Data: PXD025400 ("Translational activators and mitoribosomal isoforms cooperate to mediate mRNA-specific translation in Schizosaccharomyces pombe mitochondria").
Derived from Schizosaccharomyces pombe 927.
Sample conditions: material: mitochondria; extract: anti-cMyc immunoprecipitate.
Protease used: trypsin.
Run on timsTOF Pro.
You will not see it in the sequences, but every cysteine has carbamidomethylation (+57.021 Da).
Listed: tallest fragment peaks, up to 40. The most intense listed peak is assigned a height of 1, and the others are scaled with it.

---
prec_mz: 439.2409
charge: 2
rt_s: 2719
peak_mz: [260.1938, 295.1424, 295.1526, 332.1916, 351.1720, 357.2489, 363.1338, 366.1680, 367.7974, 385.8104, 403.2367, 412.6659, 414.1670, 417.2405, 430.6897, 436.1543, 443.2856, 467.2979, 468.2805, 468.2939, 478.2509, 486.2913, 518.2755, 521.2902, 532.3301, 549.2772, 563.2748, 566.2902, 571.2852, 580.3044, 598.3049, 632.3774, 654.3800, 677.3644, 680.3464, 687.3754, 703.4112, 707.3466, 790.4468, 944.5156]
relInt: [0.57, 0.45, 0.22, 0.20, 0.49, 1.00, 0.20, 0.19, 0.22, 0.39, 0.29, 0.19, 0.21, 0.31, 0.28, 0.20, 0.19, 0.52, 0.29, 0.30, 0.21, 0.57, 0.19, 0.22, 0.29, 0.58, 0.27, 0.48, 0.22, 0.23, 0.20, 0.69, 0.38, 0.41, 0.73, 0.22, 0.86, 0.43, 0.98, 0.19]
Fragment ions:
y2: 260.1938
y3: 357.2489
y5: 632.3774
y6: 703.4112
y7: 790.4468
y4-H2O: 467.2979
y4-NH3: 468.2805
ID: SSAFQPLK
Chance of being right: 99%
Calculated mass: 876.4705 Da; Precursor mass error: -3.7 ppm; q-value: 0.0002; Protein match: Isocitrate dehydrogenase [NAD] subunit 1, mitochondrial (idh1, O13696); Location: 9-16; Order taken from the database: F4-Q5, L7-K8